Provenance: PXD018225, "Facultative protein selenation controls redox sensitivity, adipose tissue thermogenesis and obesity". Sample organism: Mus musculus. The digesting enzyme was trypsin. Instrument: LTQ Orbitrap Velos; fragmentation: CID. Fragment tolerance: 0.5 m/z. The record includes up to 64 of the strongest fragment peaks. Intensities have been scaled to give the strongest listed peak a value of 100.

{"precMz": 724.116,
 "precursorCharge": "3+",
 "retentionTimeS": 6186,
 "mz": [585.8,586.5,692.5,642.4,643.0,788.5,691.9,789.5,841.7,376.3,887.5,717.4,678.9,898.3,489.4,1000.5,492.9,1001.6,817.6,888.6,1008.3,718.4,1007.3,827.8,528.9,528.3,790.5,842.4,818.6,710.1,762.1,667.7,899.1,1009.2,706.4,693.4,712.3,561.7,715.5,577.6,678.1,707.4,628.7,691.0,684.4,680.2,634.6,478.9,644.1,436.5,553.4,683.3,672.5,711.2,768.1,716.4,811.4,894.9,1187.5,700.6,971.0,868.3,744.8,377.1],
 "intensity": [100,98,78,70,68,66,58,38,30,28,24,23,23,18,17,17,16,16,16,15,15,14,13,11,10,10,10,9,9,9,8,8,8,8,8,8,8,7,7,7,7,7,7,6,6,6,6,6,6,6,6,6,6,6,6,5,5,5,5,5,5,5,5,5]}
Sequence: [TMT6plex]-K[TMT6plex]LNGLADLVAC[Nethylmaleimide]IK[TMT6plex], probability 99%
Modified residues: a TMT 6/10/11-plex tag on the N-terminus, a TMT 6/10/11-plex tag on K1, N-ethylmaleimide on C11 and a TMT 6/10/11-plex tag on K13 | Formula: C90[13C]12H175N20[15N]3O25S | Explained intensity: 50% | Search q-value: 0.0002 | From protein: Prolyl endopeptidase-like (Prepl, Q8C167) | Protein positions: 526-538 | Organism: Mus musculus | Observed mass: 2169.326 Da | Order taken from the database: K1-L2, G4-L5
What each peak is: 376.3 y1, 377.1 y1 13C, 489.4 y2, 492.9 b5++, 528.3 b6++, 585.8 b7++, 642.4 b8++, 672.5 a2, 678.9 y10++, 691.9 b9++, 700.6 b2, 717.4 y3, 788.5 y4, 789.5 y4 13C, 841.7 b11++, 887.5 y5, 888.6 y5 13C, 898.3 b12++, 1000.5 y6